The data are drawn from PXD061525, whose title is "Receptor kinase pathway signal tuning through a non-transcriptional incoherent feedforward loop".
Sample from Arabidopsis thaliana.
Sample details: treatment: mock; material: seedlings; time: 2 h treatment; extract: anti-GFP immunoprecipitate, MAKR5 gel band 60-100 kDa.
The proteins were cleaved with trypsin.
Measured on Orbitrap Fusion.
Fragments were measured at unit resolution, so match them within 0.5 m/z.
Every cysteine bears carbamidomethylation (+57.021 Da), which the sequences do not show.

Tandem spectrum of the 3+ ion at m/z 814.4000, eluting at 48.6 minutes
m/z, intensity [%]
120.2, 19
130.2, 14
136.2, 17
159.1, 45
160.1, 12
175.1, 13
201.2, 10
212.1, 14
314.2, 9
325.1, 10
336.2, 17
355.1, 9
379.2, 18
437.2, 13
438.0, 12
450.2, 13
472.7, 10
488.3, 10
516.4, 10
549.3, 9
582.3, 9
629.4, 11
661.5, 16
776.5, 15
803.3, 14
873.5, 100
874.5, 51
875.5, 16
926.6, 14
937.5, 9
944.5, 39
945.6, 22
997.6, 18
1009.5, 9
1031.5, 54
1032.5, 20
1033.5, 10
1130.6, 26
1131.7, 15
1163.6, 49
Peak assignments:
- 175.1: y1 +R
- 549.3: y4 +NIF
- 776.5: y6 +NI
- 873.5: y7 +P
- 437.2: y7^2+
- 944.5: y8 +A
- 472.7: y8^2+
- 1130.6: y9 +W
- 926.6: y8-H2O
- 488.3: b5-NH3
- 120.2: imm F
- 136.2: imm Y
- 159.1: imm W
- 874.5: y7 isotope
- 945.6: y8 isotope
- 1131.7: y9 isotope
Proposed peptide: GVYNAGQANGMTFWAPNINIFR
Estimated probability: 0.90
Other contenders: nothing close
Modified residues: none; Explained intensity: 52%; Backbone bonds with an ion: 6 of 21; Neutral mass: 2440.178 Da